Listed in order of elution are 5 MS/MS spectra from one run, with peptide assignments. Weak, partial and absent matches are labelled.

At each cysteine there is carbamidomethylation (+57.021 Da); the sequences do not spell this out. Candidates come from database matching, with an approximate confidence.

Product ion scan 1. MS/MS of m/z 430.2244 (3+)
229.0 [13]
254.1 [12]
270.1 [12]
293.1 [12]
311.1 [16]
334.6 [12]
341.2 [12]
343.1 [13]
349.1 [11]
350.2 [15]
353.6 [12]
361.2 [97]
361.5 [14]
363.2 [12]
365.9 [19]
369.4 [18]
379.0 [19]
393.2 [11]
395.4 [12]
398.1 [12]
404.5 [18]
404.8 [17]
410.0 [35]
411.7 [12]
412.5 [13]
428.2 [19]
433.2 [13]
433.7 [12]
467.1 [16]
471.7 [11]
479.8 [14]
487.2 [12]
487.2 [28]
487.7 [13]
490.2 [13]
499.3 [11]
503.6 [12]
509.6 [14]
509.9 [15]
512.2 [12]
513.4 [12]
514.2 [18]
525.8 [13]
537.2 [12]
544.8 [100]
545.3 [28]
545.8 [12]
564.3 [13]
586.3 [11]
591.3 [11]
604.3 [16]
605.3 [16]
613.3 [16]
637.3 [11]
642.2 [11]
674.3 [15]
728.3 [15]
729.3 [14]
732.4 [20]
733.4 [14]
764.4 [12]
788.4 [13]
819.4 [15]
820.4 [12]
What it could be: {"TVDGPSKKDWR": "70%"}
Peak labels: 361.2: y2; 604.3: y4; 732.4: y5; 819.4: y6; 410.0: y6++; 487.2: y8++; 544.8: y9++; 343.1: b7++ or y2-H2O

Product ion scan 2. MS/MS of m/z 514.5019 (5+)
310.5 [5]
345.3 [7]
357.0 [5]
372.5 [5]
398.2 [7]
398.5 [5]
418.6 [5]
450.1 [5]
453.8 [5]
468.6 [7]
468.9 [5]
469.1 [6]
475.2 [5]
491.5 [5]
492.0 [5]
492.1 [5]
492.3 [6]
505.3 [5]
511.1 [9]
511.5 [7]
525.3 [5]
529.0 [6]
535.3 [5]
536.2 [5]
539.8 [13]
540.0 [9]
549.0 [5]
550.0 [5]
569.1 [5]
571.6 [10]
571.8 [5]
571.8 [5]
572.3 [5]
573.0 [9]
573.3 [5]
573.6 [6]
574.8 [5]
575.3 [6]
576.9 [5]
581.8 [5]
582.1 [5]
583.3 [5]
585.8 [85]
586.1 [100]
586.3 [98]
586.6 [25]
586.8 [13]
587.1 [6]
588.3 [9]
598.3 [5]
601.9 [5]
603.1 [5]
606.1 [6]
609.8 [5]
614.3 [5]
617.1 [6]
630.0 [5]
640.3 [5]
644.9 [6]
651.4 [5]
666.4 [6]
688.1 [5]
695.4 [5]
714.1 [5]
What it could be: unidentified

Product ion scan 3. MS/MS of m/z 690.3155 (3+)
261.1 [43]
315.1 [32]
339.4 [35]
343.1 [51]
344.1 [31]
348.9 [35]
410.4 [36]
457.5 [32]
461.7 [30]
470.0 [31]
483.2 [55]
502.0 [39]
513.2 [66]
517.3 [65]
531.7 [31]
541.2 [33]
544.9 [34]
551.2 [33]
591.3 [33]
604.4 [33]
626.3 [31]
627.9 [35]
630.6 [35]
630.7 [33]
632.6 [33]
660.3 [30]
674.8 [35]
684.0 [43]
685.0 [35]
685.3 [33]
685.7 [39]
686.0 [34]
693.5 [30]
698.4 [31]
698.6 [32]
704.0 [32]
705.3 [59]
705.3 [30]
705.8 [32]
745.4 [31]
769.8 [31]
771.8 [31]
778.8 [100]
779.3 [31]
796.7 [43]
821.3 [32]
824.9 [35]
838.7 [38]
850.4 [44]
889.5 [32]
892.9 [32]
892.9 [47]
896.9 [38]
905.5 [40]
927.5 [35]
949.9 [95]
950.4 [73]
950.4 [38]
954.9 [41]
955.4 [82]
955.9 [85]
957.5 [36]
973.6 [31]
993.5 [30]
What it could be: no peptide assigned

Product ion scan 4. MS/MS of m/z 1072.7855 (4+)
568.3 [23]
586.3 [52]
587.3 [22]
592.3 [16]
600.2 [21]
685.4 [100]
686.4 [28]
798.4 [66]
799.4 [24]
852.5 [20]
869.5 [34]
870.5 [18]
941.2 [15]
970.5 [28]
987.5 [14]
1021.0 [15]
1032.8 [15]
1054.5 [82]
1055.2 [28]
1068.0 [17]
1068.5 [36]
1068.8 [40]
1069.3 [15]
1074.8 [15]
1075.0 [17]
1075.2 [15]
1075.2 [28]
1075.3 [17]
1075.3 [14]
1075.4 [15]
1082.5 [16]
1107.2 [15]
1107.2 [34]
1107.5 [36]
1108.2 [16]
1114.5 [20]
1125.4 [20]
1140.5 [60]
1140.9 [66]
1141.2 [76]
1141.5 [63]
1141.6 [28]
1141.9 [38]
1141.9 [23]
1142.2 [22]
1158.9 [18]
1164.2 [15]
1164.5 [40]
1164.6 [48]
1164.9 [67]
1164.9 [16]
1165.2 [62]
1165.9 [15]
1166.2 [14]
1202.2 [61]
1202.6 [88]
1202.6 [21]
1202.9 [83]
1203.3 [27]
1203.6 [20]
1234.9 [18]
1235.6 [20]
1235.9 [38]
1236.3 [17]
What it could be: unknown

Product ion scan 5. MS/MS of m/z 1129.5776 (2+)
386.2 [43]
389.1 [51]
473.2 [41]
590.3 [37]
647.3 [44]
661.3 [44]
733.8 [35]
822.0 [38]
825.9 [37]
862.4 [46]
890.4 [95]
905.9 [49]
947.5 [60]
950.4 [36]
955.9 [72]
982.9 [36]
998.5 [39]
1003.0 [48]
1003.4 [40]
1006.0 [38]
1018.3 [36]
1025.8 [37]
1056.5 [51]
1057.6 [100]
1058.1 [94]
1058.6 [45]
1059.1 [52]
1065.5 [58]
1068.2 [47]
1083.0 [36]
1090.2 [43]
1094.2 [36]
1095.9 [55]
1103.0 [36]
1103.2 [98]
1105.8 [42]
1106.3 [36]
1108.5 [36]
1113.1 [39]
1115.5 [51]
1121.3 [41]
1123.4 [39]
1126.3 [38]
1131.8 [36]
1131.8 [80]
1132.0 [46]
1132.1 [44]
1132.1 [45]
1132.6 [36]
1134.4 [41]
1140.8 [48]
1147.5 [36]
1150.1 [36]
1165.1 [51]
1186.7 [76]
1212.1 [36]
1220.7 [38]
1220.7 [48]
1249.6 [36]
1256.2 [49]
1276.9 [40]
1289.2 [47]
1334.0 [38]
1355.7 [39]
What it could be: unassigned

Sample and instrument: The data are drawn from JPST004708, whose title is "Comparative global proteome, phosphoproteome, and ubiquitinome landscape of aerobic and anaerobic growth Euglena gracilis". organism=Euglena gracilis. The sample: strain: NIES-48; material: cells; treatment: aerobic; medium: nitrogen-free modified Cramer-Myers medium pH 3.5; extract: K-epsilon-GG ubiquitin remnant peptide enrichment; method: timsTOF HT, 60 min gradient, DDA. Protease used: trypsin. MS2 resolution: low (0.5 m/z tolerance).